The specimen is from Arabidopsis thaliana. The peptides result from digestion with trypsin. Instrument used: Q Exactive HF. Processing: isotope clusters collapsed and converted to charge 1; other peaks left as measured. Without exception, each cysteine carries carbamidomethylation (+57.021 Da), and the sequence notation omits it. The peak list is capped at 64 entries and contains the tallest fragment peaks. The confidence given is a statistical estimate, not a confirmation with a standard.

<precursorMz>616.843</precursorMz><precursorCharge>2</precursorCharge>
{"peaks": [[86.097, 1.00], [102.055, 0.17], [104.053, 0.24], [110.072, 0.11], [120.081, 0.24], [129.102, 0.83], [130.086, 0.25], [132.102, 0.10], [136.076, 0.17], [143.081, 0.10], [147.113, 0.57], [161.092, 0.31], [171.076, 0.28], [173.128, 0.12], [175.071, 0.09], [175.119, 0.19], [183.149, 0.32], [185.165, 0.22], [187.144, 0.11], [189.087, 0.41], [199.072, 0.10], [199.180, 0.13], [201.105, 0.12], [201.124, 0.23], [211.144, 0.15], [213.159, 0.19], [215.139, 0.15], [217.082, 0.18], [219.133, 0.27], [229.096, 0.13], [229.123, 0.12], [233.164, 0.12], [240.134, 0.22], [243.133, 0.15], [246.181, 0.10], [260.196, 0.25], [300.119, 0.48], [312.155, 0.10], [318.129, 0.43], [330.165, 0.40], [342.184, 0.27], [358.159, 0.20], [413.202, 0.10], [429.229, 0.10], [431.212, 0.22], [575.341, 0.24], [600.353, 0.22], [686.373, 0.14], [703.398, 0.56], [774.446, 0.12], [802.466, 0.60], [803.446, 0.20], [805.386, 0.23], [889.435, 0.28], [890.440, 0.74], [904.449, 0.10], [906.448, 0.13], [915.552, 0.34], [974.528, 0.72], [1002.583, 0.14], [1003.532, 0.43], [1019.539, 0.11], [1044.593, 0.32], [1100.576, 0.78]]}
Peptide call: TSELVQSELVK (secure)
Modifications: none; Share of listed intensity explained: 46%; Residues whose order the peaks leave open: T1-S2, S7-L9
Peak assignments:
86.097,immonium L/I
129.102,y1-H2O
802.466,y7
147.113,y1
703.398,y6
300.119,b3-H2O
318.129,b3
189.087,b2
330.165,SEL internal
915.552,y8
1044.593,y9
161.092,a2
171.076,b2-H2O
130.086,y1-NH3
575.341,y5
431.212,b4
102.055,immonium E
686.373,y6-NH3
246.181,y2
413.202,b4-H2O
312.155,SEL-H2O internal